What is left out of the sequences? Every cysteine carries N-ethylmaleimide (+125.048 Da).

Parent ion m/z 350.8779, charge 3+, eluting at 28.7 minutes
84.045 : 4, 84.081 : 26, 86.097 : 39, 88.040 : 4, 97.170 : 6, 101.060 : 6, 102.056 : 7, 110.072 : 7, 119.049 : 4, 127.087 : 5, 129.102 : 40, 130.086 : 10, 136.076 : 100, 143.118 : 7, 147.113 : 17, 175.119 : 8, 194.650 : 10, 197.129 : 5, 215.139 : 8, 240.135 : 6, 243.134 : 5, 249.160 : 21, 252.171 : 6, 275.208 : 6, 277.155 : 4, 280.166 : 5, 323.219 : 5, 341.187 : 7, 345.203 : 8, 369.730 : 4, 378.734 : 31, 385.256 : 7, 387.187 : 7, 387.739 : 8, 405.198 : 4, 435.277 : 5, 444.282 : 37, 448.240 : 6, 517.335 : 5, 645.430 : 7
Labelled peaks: 147.113: y1+ +K | 275.208: y2+ +K | 194.650: y3++ +I | 517.335: y4+ +E | 645.430: y5+ +K | 323.219: y5++ | 387.739: y6++ +E | 444.282: y7++ +L | 277.155: b2+ +YL | 129.102: y1-H2O+ | 130.086: y1-NH3+ | 378.734: y6-H2O++ | 435.277: y7-H2O++ | 249.160: a2+ | 345.203: p-NH3+++ | 215.139: internal LE-CO | 243.134: internal LE | 387.187: internal EKE | 84.045: immonium E-H2O | 84.081: immonium K-NH3 | 86.097: immonium L/I | 102.056: immonium E | 136.076: immonium Y
Putative peptide: YLEKEIKK
Chance of being right: 99%
Formula: C49H83N11O14
Theoretical neutral mass: 1049.6121 Da
Precursor mass error: -0.2 ppm
Explained intensity: 81%
Order not shown by the fragments: none

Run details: The sample material stems from Drosophila melanogaster. The sample: strain: S2R+; material: cells; genotype: control knockdown (lacZ dsRNA). The protein sample was treated with trypsin for digestion. Mass spectrometer Q Exactive Plus, fragmentation HCD.